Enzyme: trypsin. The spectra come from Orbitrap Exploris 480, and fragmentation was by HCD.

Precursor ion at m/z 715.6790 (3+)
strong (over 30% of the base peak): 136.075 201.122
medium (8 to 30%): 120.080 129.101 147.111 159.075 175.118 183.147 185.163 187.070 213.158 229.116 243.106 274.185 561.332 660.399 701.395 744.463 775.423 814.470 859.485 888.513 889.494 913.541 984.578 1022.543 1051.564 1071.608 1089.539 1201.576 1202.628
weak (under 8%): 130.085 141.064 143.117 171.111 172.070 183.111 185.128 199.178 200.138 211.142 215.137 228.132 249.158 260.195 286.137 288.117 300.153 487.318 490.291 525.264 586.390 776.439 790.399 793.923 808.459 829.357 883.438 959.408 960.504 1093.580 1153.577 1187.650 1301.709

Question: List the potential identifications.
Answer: GETGEINQYMYDSAVNIIK (0.99)

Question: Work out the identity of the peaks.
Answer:
y1 147.111
y2 260.195
y4 487.318
y5 586.390
y7 744.463
y8 859.485
y9 1022.543
y10 1153.577
b2 187.070
b3 288.117
b8 829.357
y1-H2O 129.101
y1-NH3 130.085
a2 159.075
internal GEI 300.153
imm Y 136.075
Likely co-fragmented peptide: LVNAYGEVVIEAVSKGEDVR (3+, m/z 716.38): y1 175.118, b2 213.158, y2 274.185, y7 790.399, y9 960.504, y10 1089.539, y11 1202.628